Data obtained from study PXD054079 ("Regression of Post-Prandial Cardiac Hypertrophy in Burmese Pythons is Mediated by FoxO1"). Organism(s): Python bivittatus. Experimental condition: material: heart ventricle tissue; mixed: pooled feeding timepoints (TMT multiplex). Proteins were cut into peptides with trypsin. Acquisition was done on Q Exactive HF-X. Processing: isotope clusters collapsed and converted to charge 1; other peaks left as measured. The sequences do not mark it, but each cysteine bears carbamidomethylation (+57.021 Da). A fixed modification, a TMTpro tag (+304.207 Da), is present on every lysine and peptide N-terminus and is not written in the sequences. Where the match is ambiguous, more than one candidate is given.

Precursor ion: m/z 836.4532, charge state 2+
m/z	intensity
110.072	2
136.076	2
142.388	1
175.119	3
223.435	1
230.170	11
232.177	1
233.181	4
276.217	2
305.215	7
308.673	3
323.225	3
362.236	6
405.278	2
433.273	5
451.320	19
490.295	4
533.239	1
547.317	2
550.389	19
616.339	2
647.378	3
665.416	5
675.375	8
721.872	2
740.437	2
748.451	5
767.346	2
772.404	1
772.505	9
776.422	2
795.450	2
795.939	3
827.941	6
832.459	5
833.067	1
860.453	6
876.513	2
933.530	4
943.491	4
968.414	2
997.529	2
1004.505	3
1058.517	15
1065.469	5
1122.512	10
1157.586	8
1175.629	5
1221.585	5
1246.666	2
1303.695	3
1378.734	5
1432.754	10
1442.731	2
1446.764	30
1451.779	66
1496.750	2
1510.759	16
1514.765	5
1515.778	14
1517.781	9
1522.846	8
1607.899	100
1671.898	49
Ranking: {"GAGGQGQM[+15.9949]DVK": "high, 99%"}
PTMs: oxidation on M8; Elemental formula: C57[13C]14H120N16[15N]4O23S; Share of listed intensity explained: 38%; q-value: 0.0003; Protein match: Filamin-C (FLNC, A0A9F5IMK9); Neutral mass: 1670.892 Da; Order taken from the database: G6-Q7
Fragment assignments: 305.22 = whole tag; 362.24 = b1; 405.28 = a2; 433.27 = b2; 451.32 = y1; 490.30 = b3; 547.32 = b4; 550.39 = y2; 647.38 = a5; 665.42 = y3; 675.38 = b5; 748.45 = y4-CH4SO; 827.94 = precursor-NH3²⁺; 832.46 = a7; 860.45 = b7; 876.51 = y5-CH4SO; 933.53 = y6-CH4SO; 943.49 = b8-CH4SO; 997.53 = y6; 1058.52 = b9-CH4SO; 1122.51 = b9; 1157.59 = b10-CH4SO; 1175.63 = y9-CH4SO; 1221.59 = b10; 1246.67 = y10-CH4SO; 1671.90 = precursor